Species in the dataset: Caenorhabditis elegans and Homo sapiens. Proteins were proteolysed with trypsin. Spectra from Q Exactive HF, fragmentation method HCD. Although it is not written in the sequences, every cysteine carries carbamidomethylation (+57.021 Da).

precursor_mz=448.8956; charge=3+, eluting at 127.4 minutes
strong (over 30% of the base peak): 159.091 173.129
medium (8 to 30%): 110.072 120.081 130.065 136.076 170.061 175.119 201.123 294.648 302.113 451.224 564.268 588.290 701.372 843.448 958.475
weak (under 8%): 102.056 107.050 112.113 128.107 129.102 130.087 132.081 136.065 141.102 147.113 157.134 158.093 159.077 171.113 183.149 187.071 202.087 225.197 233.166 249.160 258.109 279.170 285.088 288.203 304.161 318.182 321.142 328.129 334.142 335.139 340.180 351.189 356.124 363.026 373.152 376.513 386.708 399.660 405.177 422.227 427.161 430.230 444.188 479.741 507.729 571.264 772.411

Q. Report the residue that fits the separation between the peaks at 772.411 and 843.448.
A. The difference is 71.037, which corresponds to alanine (A), residue mass 71.037.

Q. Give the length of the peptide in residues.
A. It has 11 residues.

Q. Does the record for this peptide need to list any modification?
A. No modification to report.

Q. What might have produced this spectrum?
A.
#1 SIWDAAIHFER (prob. 99%)

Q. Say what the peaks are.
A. a2 = 173.129, immonium W = 159.091, immonium F = 120.081, y4 = 588.290, y1 = 175.119, y9-NH3(2+) = 564.268, immonium H = 110.072, y7 = 843.448, b2 = 201.123, y8 = 958.475, y5 = 701.372, y4(2+) = 294.648, int WD = 302.113, int WDA = 373.152, y7(2+) = 422.227, y6 = 772.411, y8(2+) = 479.741, int DAA = 258.109, int DA = 187.071, y6(2+) = 386.708, y5(2+) = 351.189, int DA-CO = 159.077, y1-NH3 = 158.093, y2 = 304.161, immonium E = 102.056, y4-NH3 = 571.264, int WDAA = 444.188

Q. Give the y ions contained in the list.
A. y1, y2, y4, y5, y6, y7 and y8.

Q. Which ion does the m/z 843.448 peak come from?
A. The ion y7 accounts for m/z 843.448: the last 7 residues (AAIHFER), charge 1+.

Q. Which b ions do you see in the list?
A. b2.

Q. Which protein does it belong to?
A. Pre-mRNA-processing factor 6 (prp-6, Q9GRZ2, Caenorhabditis elegans), residues 601 to 611.